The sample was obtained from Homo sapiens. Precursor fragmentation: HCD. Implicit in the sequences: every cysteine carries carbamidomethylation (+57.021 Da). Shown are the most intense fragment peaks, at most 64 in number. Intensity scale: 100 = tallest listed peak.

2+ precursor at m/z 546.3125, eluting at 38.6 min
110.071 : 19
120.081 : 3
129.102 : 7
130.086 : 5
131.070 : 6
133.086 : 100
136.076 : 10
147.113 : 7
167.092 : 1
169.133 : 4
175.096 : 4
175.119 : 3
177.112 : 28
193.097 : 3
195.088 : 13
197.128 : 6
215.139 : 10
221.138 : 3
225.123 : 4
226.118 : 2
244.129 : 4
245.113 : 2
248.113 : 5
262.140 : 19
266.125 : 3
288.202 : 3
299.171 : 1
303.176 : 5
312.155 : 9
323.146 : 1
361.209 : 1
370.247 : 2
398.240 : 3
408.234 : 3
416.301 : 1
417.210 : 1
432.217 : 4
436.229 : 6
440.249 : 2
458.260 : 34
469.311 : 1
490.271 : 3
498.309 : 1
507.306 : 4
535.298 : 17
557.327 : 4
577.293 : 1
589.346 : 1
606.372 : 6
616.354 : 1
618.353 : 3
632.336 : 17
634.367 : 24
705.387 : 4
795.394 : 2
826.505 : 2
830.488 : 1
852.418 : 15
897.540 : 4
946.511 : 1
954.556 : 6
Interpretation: HGAGLVVPVDK, 99%
Theoretical neutral mass: 1090.6135 Da
Precursor error: -2.8 ppm
Bond coverage: 10 of 10
From protein: Histone PARylation factor 1 (HPF1, Q9NWY4)
Protein positions: 223-233
Organism: Homo sapiens
Precursor neutral mass: 1090.610 Da
Fragment ions: 110.071 imm H, 129.102 y1-H2O, 130.086 y1-NH3, 147.113 y1, 167.092 a2, 195.088 b2, 244.129 y2-H2O, 245.113 y2-NH3, 248.113 b3-H2O, 262.140 y2, 266.125 b3, 299.171 internal-GAGL, 312.155 internal-PVD, 323.146 b4, 361.209 y3, 408.234 a5, 436.229 b5, 440.249 y4-H2O, 458.260 y4, 507.306 a6, 535.298 b6, 557.327 y5, 606.372 a7, 616.354 b7-H2O, 634.367 b7, 826.505 y8, 830.488 b9, 897.540 y9, 954.556 y10